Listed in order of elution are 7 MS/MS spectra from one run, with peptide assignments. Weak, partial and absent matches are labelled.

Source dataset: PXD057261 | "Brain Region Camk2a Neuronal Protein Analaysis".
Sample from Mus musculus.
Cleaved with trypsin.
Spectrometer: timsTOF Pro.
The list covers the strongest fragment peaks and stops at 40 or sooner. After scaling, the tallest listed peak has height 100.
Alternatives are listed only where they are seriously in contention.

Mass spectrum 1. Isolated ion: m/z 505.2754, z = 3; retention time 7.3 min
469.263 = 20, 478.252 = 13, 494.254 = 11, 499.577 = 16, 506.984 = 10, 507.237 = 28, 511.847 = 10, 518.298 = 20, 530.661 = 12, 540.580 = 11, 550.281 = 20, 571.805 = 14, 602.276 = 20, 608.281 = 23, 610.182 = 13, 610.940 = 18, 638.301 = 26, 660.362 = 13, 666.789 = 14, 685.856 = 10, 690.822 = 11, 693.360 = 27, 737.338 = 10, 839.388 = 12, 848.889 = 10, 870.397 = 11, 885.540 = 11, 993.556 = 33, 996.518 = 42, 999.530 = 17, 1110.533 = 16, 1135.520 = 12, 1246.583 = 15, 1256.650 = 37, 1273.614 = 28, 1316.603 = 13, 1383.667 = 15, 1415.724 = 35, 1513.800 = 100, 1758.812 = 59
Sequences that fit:
1. KEFLHAQEEVKR, probability 90%
Ion assignments: 518.298 = b4, 660.362 = y5, 693.360 = y11++, 996.518 = y8, 1256.650 = y10, 1513.800 = prec

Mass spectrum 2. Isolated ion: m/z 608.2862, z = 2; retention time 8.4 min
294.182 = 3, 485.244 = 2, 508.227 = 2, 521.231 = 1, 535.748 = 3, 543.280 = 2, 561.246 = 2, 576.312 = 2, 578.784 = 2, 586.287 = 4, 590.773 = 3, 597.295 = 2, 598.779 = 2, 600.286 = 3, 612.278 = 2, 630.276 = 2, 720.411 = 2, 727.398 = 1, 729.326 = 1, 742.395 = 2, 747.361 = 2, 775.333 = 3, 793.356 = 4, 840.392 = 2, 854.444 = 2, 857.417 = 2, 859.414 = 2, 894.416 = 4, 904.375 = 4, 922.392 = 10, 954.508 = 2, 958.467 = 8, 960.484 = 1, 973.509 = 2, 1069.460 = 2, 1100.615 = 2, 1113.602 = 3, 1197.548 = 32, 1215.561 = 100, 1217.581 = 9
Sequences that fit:
1. EQTDRYEFK, probability 99%
Ion assignments: 294.182 = y2, 586.287 = y4, 612.278 = b5-H2O, 630.276 = b5, 742.395 = y5, 775.333 = b6-H2O, 793.356 = b6, 840.392 = y6-NH3, 857.417 = y6, 904.375 = b7-H2O, 922.392 = b7, 958.467 = y7, 1069.460 = b8, 1215.561 = prec

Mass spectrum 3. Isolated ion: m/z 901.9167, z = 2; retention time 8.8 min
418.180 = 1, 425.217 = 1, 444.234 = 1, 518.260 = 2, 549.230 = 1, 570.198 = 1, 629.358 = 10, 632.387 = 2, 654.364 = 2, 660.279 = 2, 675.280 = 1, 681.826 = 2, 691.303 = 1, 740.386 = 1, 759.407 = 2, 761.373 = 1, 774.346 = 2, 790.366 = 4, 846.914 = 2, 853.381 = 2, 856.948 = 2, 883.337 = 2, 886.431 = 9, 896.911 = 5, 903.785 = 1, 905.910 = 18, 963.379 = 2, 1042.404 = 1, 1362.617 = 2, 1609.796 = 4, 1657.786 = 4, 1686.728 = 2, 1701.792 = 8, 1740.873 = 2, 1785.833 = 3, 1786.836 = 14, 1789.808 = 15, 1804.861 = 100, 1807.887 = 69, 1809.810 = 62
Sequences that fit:
1. QNTVGC[+57.0215]GAEGAEPQGVTK, probability 60%
Ion assignments: 425.217 = b4-H2O, 629.358 = y6, 660.279 = b6, 740.386 = y7-H2O

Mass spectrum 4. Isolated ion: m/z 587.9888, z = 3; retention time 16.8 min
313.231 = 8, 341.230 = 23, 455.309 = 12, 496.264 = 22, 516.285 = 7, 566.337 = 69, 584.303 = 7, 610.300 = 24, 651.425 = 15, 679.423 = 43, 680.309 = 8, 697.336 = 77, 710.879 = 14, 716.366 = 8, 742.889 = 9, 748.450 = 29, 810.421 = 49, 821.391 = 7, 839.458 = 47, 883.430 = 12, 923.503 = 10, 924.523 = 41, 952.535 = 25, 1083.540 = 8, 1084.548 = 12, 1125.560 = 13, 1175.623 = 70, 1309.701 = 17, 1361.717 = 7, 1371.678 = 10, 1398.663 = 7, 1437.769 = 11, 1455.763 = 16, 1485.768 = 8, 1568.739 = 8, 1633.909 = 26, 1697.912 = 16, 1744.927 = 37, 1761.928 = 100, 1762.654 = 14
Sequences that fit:
1. RALPQIC[+57.0215]LLSNPHSR, probability 99%
Ion assignments: 313.231 = a3, 341.230 = b3, 496.264 = y4, 566.337 = b5, 610.300 = y5, 651.425 = a6, 679.423 = b6, 680.309 = y6-NH3, 697.336 = y6, 810.421 = y7, 839.458 = b7, 923.503 = y8, 952.535 = b8, 1083.540 = y9

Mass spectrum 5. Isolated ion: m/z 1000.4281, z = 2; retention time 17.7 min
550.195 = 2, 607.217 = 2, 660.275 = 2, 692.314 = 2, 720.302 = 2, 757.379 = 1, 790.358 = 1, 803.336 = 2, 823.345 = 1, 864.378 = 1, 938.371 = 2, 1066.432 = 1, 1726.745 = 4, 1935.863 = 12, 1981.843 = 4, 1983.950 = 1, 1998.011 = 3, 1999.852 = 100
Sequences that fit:
1. SWM[+15.9949]EGLTLQDYSEHC[+57.0215]K, probability 90%
Ion assignments: 550.195 = b4, 607.217 = b5, 660.275 = y5, 720.302 = b6, 790.358 = y13++, 803.336 = b7-H2O, 823.345 = y6, 938.371 = y7, 1066.432 = y8, 1726.745 = y14, 1999.852 = prec

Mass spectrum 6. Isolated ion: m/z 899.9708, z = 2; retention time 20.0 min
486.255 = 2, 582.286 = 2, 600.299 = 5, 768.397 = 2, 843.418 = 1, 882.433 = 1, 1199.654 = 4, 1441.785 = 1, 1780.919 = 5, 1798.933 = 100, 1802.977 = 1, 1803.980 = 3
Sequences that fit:
1. LEDKNPAGGAALLSEWK, probability 90%
Ion assignments: 486.255 = b4, 582.286 = b5-H2O, 600.299 = b5, 768.397 = b7, 843.418 = y16++, 882.433 = b9, 1199.654 = y12, 1441.785 = y14, 1798.933 = prec

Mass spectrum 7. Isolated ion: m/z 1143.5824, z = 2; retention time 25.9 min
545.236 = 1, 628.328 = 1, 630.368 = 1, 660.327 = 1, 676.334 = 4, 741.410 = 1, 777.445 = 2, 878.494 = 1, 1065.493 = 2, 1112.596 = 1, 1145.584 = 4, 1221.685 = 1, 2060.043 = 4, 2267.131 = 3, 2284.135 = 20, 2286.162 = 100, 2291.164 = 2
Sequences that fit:
1. VQM[+15.9949]TSLGSTGSPVFTFSSPIVK, probability 60%
Ion assignments: 545.236 = b5-H2O, 676.334 = b6, 777.445 = y7, 878.494 = y8, 1065.493 = b11, 1221.685 = y11, 2286.162 = prec